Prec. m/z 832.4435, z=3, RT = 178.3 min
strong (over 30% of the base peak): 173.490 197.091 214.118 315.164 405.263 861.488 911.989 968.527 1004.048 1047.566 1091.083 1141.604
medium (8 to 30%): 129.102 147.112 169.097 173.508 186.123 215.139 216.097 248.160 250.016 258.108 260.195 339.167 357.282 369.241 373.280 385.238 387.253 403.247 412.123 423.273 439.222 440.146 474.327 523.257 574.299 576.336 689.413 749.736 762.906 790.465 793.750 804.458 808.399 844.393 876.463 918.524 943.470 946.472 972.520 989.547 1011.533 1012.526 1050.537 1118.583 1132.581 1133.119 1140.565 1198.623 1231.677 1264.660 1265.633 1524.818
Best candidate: no reliable match
Precursor neutral mass: 2494.309 Da

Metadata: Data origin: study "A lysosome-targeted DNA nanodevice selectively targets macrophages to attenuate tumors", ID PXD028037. Sample from Mus musculus. Proteolysis: trypsin. Recorded with HCD fragmentation (instrument: Orbitrap Fusion Lumos).